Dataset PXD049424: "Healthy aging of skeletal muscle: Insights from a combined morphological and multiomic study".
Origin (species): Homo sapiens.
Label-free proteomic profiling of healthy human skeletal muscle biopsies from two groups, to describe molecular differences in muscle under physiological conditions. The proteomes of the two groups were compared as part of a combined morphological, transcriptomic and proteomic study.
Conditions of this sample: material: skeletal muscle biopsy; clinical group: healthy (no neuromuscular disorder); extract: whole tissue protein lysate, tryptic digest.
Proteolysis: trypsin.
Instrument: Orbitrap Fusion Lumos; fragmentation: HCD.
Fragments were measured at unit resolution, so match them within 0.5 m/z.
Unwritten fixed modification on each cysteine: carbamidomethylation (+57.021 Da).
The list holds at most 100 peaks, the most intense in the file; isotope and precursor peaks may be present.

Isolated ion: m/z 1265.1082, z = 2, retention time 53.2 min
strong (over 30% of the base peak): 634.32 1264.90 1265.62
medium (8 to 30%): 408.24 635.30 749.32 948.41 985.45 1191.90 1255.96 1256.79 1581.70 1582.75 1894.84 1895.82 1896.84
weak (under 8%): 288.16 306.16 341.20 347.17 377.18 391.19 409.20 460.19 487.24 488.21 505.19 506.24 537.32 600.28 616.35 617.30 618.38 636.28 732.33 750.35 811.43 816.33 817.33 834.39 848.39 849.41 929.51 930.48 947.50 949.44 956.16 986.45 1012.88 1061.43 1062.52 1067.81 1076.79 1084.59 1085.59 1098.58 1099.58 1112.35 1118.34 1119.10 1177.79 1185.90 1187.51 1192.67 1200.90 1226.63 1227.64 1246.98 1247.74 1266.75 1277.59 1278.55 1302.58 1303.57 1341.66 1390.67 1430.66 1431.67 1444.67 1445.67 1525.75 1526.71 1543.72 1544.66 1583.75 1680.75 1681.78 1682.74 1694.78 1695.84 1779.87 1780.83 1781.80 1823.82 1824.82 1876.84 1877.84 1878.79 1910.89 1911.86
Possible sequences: no confident match